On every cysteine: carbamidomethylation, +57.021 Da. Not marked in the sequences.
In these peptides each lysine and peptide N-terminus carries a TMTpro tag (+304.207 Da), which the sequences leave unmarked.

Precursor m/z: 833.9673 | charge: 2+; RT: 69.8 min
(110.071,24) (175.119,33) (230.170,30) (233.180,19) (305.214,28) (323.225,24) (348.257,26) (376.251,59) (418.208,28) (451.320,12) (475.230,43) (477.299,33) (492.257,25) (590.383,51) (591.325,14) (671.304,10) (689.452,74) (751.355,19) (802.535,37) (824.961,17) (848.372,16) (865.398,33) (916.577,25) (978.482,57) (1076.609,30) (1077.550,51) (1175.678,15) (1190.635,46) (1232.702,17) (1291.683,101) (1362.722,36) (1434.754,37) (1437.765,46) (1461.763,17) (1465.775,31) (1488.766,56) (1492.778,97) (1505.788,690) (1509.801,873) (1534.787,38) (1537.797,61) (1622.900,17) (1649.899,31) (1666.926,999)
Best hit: ATLVLNCVGPYR (confidence 99%)
Elemental formula: C68[13C]7H124N18[15N]2O20S
Cleavages seen: 10 of 11
Order not shown by the fragments: P10-Y11
Marked peaks: 175.119 = y1; 305.214 = intact tag; 348.257 = a1; 376.251 = b1; 418.208 = y3-NH3; 475.230 = y4-NH3; 477.299 = b2; 492.257 = y4; 590.383 = b3; 591.325 = y5; 689.452 = b4; 751.355 = y6; 802.535 = b5; 824.961 = precursor-H2O 2+; 848.372 = y7-NH3; 865.398 = y7; 916.577 = b6; 978.482 = y8; 1076.609 = b7; 1077.550 = y9; 1175.678 = b8; 1190.635 = y10; 1232.702 = b9; 1291.683 = y11; 1666.926 = precursor

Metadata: The sample analysed here came from Rattus norvegicus. Recorded for this sample: material: hippocampus; time: aged (70 weeks old at start); tmt mix: ethanol gavage and water gavage rats; fraction: 15. Protein cleavage by trypsin. Instrument | Q Exactive HF.